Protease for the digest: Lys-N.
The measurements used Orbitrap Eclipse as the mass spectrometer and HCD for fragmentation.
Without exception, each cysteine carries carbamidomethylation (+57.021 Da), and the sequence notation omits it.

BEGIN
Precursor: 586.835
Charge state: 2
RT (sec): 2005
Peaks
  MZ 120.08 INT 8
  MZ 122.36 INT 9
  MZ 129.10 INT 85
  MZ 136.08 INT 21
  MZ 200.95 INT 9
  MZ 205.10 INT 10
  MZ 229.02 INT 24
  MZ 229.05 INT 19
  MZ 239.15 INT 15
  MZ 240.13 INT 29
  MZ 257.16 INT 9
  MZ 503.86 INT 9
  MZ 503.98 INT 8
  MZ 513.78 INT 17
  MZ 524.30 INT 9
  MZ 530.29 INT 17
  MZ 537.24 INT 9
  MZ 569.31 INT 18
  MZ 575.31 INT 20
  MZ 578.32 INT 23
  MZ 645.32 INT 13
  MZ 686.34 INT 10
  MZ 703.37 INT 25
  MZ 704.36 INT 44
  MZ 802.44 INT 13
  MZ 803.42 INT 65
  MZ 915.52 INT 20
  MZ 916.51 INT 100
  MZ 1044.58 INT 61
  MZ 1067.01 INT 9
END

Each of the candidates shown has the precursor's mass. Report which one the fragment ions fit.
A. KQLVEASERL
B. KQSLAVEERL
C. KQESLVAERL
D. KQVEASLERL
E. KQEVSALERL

Option: A; peptide: KQLVEASERL. Matched b and y ion counts: 6 for A, 3 for B, 3 for C, 3 for D and 3 for E.

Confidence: 99%
What each peak is: 239.15: b2-H2O | 240.13: b2-NH3 | 257.16: b2 | 513.78: y9-H2O(2+) | 575.31: y5 | 578.32: parent-NH3(2+) | 686.34: y6-H2O | 704.36: y6 | 803.42: y7 | 916.51: y8 | 1044.58: y9